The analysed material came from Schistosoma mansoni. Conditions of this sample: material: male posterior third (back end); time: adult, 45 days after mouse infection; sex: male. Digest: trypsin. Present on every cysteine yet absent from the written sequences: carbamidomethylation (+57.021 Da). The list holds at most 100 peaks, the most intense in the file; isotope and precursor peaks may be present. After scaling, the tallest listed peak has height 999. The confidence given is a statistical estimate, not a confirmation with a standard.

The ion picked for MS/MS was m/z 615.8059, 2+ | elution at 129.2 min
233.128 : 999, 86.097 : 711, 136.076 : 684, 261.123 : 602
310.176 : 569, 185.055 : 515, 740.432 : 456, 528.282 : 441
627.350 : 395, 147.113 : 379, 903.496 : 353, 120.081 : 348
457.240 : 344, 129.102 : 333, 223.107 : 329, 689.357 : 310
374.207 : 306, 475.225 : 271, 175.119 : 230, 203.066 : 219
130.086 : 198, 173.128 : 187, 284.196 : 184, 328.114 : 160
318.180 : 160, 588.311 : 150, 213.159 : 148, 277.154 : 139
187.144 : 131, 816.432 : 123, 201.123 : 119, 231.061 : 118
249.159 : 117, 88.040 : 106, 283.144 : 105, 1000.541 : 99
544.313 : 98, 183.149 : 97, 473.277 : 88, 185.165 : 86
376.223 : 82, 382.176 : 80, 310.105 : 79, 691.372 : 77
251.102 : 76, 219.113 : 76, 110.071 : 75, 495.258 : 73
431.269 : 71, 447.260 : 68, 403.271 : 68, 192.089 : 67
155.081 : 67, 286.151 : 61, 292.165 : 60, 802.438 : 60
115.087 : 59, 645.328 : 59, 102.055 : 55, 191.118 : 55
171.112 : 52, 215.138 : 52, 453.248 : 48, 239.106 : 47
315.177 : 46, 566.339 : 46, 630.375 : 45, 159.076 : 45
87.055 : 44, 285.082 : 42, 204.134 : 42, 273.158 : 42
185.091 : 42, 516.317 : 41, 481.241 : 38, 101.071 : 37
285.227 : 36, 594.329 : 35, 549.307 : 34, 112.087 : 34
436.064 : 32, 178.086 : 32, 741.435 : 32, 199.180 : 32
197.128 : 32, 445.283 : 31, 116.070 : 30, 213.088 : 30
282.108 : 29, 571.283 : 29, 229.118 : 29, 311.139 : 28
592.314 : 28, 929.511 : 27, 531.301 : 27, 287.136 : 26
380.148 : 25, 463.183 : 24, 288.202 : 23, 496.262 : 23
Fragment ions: y1 +K at 147.11, y2 +Y at 310.18, y3 +F at 457.24, y4 +A at 528.28, y5 +V at 627.35, y6 +L at 740.43, y7 +Y at 903.50, y8 +P at 1000.54, b2 +DD at 231.06, b3 +P at 328.11, y1-H2O at 129.10, y1-NH3 at 130.09, y2-H2O at 292.17, b3-H2O at 310.11, a1 at 88.04, a2 at 203.07, internal LVA at 284.20, internal VAF at 318.18, internal PYL at 374.21, internal YLV at 376.22, internal AFY at 382.18, internal YLVA at 447.26, internal PYLV at 473.28, internal VAFY at 481.24, internal PYLVA at 544.31, immonium L/I at 86.10, immonium F at 120.08, immonium Y at 136.08, y6 13C at 741.44
Matches: {"DDPYLVAFYK": "99%"}
Modifications: none
Chemical formula: C60H83N11O17
Precursor mass error: +0.3 ppm
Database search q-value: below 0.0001
Stretches of unproven order: none